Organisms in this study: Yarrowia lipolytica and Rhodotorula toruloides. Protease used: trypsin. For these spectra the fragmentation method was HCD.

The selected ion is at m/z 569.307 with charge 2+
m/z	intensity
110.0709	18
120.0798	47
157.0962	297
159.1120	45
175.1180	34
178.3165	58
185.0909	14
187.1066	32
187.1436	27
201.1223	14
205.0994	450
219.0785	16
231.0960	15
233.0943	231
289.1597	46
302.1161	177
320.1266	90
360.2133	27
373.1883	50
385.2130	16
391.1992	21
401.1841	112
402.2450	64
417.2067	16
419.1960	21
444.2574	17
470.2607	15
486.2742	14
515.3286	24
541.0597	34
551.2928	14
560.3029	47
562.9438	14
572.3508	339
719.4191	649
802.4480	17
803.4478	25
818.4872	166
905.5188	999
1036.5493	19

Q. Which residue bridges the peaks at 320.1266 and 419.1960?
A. The step is 99.0694; valine (V) has residue mass 99.0684 and matches it.

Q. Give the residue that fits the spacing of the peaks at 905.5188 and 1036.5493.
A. Between the peaks lies a gap of 131.0305, matching methionine (M), for which the residue mass is 131.0405.

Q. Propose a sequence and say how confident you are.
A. TMSVFGLLNR
Reliability: confident
Alternative assignments: -

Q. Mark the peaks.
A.
  120.0798 immonium F
  159.1120 int(SV-CO)
  175.1180 y1
  187.1066 int(SV)
  205.0994 a2
  219.0785 int(MS)
  233.0943 b2
  289.1597 y2
  302.1161 b3-H2O
  320.1266 b3
  360.2133 y6(2+)
  391.1992 a4
  401.1841 b4-H2O
  402.2450 y3
  419.1960 b4
  444.2574 y8-H2O(2+)
  515.3286 y4
  560.3029 precursor-H2O(2+)
  572.3508 y5
  719.4191 y6
  818.4872 y7
  905.5188 y8
  1036.5493 y9